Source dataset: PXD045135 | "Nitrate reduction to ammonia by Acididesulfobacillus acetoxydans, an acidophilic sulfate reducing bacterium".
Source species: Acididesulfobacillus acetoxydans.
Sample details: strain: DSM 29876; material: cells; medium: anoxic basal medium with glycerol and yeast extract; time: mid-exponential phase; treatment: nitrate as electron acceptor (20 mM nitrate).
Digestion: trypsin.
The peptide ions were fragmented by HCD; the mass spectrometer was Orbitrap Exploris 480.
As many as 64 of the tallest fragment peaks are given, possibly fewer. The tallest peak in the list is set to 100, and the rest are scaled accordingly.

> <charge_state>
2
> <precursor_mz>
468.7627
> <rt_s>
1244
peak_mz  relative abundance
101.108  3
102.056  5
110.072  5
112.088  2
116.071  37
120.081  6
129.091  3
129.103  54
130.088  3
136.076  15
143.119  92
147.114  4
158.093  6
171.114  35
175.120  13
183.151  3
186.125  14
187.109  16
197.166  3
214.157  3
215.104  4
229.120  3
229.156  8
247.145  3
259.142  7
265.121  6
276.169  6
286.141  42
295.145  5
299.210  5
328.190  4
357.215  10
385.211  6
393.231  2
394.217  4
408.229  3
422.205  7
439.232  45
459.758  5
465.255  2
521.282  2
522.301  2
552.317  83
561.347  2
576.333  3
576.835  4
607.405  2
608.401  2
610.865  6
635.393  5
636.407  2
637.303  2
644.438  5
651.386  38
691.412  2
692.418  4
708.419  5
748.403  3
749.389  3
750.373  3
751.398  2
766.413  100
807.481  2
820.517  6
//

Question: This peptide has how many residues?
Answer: It contains 8 residues.

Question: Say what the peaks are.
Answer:
y1 +R	175.120
y2 +T	276.169
y3 +Y	439.232
y4 +I	552.317
y5 +V	651.386
y6 +D	766.413
b2 +GL	171.114
b3 +D	286.141
b4 +V	385.211
y1-NH3	158.093
y2-NH3	259.142
y3-NH3	422.205
y6-H2O	748.403
y6-NH3	749.389
a2	143.119
a4	357.215
precursor-H2O(2+)	459.758
internal-DV-CO	187.109
internal-DV	215.104
internal-LD	229.120
internal-YT	265.121
internal-LDV	328.190
immonium R-NH3	112.088
immonium Y	136.076

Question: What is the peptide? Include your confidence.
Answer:
1. GLDVIYTR | very high, 99%
Another precursor seems to contribute: KVFFLGKP, charge 2, m/z 468.29; its peaks: y1 116.071, y5 561.347, b5 635.393, b6 692.418, y7 807.481, b7 820.517